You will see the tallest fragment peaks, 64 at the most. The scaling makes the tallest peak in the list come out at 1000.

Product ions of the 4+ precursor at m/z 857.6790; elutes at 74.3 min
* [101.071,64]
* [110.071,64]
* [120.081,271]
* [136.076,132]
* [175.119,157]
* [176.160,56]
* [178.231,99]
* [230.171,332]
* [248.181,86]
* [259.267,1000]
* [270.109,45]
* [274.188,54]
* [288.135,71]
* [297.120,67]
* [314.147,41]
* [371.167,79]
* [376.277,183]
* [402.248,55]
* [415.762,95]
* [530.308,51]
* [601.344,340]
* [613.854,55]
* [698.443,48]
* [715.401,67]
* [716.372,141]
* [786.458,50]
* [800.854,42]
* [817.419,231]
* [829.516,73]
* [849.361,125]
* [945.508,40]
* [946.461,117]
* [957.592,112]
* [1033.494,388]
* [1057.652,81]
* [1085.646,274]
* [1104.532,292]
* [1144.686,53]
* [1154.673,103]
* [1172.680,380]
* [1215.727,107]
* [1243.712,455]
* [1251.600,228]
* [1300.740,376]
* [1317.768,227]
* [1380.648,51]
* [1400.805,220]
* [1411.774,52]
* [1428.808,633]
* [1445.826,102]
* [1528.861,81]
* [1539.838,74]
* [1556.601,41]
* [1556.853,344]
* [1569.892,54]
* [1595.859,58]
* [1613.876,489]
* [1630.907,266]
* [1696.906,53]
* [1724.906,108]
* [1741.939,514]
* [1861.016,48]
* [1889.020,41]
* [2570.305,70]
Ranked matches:
  [TMT6plex]-K[TMT6plex]QNQQSAGQQGQFGTEFASETDAQQVR at M+1 | medium
  [TMT6plex]-K[TMT6plex]QNQQSAGQQGQ[Deamidated]FGTEFASETDAQQVR | very low
Observed mass: 3426.687 Da (M+1 peak)
Annotation (best match): 1428.808 b9, 1741.939 b12, 1613.876 b11, 1243.712 b7, 1033.494 y9, 1172.680 b6, 1300.740 b8, 1556.853 b10, 601.344 y5, 230.171 whole tag, 1104.532 y10, 1085.646 b5, 120.081 immonium F, 817.419 y7, 1251.600 y11, 1400.805 a9, 175.119 y1, 716.372 y6, 946.461 y8, 957.592 b4, 1724.906 b12-17, 1215.727 a7, 1154.673 b6-18, 1528.861 a10, 1057.652 a5, 371.167 int QNQ, 1539.838 b10-17, 101.071 immonium Q, 1595.859 b11-18, 613.854 b7-17(2+), 402.248 y3, 274.188 y2, 1144.686 a6, 1411.774 b9-17, 530.308 y4, 1380.648 y12, 1861.016 a13, 1889.020 b13, 314.147 int GQQ

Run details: Sample species: Bacillus subtilis PY79. Sample details: strain: PY79; material: mature spores; extract: high pH reversed-phase peptide fraction; fraction: 3. Peptides were generated by digestion with trypsin. The mass spectrometer was Orbitrap Fusion.